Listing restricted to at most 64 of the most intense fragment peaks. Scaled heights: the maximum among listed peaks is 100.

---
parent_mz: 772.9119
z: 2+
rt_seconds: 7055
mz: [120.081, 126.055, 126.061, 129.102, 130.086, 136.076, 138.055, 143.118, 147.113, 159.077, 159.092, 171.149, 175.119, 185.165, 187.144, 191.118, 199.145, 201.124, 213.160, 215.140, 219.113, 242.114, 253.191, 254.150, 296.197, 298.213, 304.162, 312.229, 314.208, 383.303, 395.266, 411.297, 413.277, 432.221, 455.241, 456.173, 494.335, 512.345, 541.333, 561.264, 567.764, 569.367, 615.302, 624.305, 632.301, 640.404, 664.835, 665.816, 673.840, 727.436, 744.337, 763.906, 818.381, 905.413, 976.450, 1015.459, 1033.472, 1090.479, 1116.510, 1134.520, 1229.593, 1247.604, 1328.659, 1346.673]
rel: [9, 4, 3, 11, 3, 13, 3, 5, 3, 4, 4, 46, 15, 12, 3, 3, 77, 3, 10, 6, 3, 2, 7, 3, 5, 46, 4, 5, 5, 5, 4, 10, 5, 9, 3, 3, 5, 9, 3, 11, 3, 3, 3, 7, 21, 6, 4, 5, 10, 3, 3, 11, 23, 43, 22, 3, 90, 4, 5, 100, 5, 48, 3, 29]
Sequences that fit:
* VVVLTGASWAEQER	99%
Molecular formula: C68H109N19O22 | Calculated monoisotopic mass: 1543.7995 Da | Precursor error: +6.3 ppm | Intensity explained: 88% | Taxon: Bombyx mori | Measured neutral mass: 1543.809 Da
Fragment matches:
y10 1134.520
y9 1033.472
b2 199.145
y11 1247.604
b3 298.213
a2 171.149
y7 905.413
y12 1346.673
y6 818.381
y8 976.450
y5 632.301
y1 175.119
internal VL-28 185.165
y4 561.264
prec-18^2+ 763.906
b4 411.297
y12^2+ 673.840
internal VL 213.160
y3 432.221
b5 512.345
y11^2+ 624.305
b7 640.404
internal LT 215.140
internal VLT-18 296.197
internal VVL 312.229
internal VLT 314.208
a4 383.303
y10-18 1116.510
internal VVLT 413.277
b5-18 494.335
y11-18 1229.593
y12-18^2+ 664.835
immonium W 159.092
y2 304.162
internal TG 159.077
y10^2+ 567.764
b8 727.436
y11-18^2+ 615.302
y9-18 1015.459
y12-18 1328.659
b6 569.367
internal LT-28 187.144

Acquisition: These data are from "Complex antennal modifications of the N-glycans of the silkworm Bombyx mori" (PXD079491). Sample organism: Bombyx mori. Conditions of this sample: extract: HILIC glycopeptide enrichment, trypsin in-solution digest. The digest was prepared with trypsin. The peptide ions were fragmented by HCD; the mass spectrometer was Q Exactive HF.